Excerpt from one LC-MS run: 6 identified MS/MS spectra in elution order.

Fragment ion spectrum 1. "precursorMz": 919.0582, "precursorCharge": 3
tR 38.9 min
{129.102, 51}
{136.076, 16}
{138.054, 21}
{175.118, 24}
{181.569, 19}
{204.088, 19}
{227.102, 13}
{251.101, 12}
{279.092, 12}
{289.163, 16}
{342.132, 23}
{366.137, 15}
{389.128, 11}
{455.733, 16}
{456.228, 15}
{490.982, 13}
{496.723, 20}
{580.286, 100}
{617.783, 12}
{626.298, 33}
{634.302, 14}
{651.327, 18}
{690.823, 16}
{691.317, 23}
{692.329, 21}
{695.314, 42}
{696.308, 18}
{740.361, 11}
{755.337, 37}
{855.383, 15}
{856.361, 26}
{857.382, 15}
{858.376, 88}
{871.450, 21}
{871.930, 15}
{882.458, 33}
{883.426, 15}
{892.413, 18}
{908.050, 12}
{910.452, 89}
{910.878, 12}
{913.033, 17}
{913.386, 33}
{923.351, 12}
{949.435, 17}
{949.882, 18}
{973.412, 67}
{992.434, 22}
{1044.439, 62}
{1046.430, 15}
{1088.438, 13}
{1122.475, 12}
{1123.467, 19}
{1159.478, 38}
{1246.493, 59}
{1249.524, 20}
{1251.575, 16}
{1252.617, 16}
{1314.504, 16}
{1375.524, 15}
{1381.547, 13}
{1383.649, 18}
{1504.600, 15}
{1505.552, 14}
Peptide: KMHDRLEPEDEESDADYDYQNR 99%
Taxon: Homo sapiens
Fragment annotation: 175.118 -> y1 | 289.163 -> y2 | 580.286 -> y4 | 695.314 -> y5 | 858.376 -> y6 | 973.412 -> y7 | 1044.439 -> y8 | 1159.478 -> y9 | 1246.493 -> y10 | 1375.524 -> y11 | 1504.600 -> y12 | 923.351 -> y15++ | 1122.475 -> y18++ | 910.452 -> b7 | 455.733 -> b7++ | 1251.575 -> b10 | 626.298 -> b10++ | 690.823 -> b11++ | 755.337 -> b12++ | 856.361 -> b14++ | 1088.438 -> b18++ | 617.783 -> b10-NH3++ | 882.458 -> a7 | 913.386 -> prec-NH3+++ | 227.102 -> EP internal | 342.132 -> PED internal | 136.076 -> immonium Y

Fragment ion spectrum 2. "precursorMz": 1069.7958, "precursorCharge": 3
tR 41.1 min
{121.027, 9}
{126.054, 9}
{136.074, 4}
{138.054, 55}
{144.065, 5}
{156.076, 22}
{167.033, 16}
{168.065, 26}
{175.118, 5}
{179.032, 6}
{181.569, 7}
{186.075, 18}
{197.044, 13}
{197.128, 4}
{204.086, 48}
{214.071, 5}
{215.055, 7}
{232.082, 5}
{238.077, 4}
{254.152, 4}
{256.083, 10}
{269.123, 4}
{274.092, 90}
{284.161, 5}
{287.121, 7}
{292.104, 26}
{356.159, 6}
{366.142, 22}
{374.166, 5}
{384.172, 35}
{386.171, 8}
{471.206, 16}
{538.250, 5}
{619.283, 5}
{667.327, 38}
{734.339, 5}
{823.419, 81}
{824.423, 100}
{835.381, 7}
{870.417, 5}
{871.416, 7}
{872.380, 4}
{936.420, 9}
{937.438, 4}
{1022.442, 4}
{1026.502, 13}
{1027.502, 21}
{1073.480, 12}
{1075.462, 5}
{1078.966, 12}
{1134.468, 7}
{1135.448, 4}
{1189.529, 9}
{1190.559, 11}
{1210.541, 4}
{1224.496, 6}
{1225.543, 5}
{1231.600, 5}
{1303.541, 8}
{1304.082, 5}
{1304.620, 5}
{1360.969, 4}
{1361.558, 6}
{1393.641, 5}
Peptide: ASQSLDGTYQGGGVC[+57.0215]IDC[+57.0215]QHHTTGVNC[+57.0215]ER 90%
Taxon: Homo sapiens
Fragment annotation: 175.118 -> y1 | 734.339 -> y6 | 835.381 -> y7 | 936.420 -> y8 | 1073.480 -> y9 | 1210.541 -> y10 | 1078.966 -> y19++ | 1224.496 -> y21++ | 1303.541 -> y23++ | 374.166 -> b4 | 1134.468 -> y20-NH3++ | 269.123 -> b3-H2O | 356.159 -> b4-H2O | 136.074 -> immonium Y

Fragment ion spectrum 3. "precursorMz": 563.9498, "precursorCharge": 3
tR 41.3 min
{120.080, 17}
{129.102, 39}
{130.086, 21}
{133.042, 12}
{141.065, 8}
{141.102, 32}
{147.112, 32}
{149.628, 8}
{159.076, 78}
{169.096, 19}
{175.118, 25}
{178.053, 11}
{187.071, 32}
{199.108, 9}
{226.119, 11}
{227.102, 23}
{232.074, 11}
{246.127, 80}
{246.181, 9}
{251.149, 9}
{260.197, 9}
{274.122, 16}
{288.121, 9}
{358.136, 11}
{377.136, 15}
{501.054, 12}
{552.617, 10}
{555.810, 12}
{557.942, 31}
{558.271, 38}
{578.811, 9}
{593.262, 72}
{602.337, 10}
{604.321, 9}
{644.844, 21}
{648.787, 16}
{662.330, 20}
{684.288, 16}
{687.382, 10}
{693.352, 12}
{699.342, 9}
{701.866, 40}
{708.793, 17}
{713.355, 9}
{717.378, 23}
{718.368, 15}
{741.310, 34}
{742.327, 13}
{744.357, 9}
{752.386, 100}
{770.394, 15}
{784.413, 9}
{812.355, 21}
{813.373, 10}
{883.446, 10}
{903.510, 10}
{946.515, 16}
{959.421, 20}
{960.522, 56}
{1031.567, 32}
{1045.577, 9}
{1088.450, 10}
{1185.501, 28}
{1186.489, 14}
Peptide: DATNDQVTKDAAEAIK 99%
Taxon: Homo sapiens
Fragment annotation: 147.112 -> y1 | 260.197 -> y2 | 717.378 -> y7 | 946.515 -> y9 | 1045.577 -> y10 | 644.844 -> y12++ | 701.866 -> y13++ | 752.386 -> y14++ | 187.071 -> b2 | 288.121 -> b3 | 129.102 -> y1-H2O | 130.086 -> y1-NH3 | 578.811 -> y11-NH3++ | 693.352 -> y13-NH3++ | 159.076 -> a2 | 557.942 -> prec-H2O+++ | 558.271 -> prec-NH3+++ | 358.136 -> NDQ internal

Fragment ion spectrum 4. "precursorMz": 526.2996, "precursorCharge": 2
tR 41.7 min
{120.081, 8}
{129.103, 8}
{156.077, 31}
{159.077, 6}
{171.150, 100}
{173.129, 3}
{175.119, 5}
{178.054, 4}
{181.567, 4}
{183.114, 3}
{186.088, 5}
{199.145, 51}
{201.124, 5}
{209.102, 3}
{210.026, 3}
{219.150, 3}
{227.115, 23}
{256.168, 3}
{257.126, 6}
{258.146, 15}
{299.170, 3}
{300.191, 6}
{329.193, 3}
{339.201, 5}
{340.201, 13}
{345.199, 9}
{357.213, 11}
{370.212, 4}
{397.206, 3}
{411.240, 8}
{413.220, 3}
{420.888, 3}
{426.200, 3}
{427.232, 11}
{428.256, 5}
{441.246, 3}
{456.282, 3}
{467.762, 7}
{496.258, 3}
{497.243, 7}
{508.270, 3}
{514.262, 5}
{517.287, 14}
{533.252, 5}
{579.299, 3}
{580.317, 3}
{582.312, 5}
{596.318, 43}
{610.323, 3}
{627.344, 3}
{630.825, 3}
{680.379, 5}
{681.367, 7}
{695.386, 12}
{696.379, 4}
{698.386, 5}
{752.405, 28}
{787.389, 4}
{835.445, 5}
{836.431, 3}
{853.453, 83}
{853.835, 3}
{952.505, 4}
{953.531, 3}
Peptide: VSLQYTGKR 90%
Taxon: Homo sapiens
Fragment annotation: 175.119 -> y1 | 752.405 -> y6 | 300.191 -> b3 | 428.256 -> b4 | 467.762 -> y8-H2O++

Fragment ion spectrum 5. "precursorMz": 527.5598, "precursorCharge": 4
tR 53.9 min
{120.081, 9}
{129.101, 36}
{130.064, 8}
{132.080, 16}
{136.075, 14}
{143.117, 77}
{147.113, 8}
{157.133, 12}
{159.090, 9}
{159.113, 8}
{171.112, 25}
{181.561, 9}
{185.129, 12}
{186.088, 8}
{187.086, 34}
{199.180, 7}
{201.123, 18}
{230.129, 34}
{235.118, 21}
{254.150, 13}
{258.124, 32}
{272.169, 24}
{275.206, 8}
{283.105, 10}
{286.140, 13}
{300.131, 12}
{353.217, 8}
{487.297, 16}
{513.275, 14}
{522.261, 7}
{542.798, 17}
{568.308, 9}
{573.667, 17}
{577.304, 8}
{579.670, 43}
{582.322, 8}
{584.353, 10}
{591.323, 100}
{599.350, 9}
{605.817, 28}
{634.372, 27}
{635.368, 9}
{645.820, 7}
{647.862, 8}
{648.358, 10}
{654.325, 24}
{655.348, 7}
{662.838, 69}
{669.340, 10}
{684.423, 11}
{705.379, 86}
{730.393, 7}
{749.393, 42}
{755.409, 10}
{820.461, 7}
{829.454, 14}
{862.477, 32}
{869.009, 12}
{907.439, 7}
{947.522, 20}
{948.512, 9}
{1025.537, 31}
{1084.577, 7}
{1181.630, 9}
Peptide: LASVPGSQTVVVKEITIHTK 90%
Taxon: Homo sapiens
Fragment annotation: 147.113 -> y1 | 599.350 -> y5 | 584.353 -> y10++ | 684.423 -> y12++ | 820.461 -> y15++ | 869.009 -> y16++ | 579.670 -> y16+++ | 185.129 -> b2 | 129.101 -> y1-H2O | 582.322 -> y5-NH3 | 254.150 -> b3-H2O | 353.217 -> b4-H2O | 157.133 -> a2
Probably mixed in: AVDIPHMDIEALKK (3+, m/z 527.29): 171.112 -> b2 | 275.206 -> y2 | 286.140 -> b3 | 947.522 -> y8 | 1084.577 -> y9 | 1181.630 -> y10

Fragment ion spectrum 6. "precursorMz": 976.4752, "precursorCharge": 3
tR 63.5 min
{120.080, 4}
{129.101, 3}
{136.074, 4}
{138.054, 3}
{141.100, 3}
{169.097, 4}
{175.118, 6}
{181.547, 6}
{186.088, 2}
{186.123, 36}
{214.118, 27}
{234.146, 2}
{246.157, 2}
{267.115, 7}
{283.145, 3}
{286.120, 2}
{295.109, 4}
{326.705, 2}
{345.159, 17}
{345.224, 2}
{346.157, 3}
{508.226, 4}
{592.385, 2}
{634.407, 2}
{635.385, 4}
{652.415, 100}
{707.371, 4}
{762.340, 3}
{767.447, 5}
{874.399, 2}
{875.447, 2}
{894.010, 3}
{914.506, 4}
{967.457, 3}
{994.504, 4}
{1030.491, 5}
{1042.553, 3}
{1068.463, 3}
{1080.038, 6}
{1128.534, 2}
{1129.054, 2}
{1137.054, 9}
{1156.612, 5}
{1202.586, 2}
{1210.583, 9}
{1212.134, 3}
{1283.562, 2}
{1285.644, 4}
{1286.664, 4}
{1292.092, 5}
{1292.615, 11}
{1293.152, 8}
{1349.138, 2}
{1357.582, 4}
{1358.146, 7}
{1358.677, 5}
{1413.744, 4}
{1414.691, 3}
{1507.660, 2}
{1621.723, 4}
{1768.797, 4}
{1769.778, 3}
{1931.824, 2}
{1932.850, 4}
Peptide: NVMYFNGNSDASTIKENQFDPPIVAR 99%
Taxon: Homo sapiens
Fragment annotation: 175.118 -> y1 | 246.157 -> y2 | 345.224 -> y3 | 652.415 -> y6 | 326.705 -> y6++ | 767.447 -> y7 | 914.506 -> y8 | 1042.553 -> y9 | 1156.612 -> y10 | 1285.644 -> y11 | 1413.744 -> y12 | 707.371 -> y12++ | 994.504 -> y18++ | 1080.038 -> y20++ | 1137.054 -> y21++ | 1210.583 -> y22++ | 214.118 -> b2 | 345.159 -> b3 | 508.226 -> b4 | 1292.092 -> b23++ | 635.385 -> y6-NH3 | 1128.534 -> y21-NH3++ | 1349.138 -> y24-NH3++ | 1283.562 -> b23-NH3++ | 186.123 -> a2 | 267.115 -> MY-CO internal | 295.109 -> MY internal | 120.080 -> immonium F | 136.074 -> immonium Y

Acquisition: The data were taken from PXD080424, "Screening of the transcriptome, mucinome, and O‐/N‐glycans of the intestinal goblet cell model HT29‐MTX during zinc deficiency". The sample under study is from Homo sapiens. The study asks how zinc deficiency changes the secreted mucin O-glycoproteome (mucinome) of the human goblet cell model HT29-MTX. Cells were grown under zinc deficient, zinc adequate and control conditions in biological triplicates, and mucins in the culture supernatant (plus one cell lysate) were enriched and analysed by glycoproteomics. The peptides result from digestion with trypsin. Instrument: Orbitrap Eclipse; fragmentation: HCD.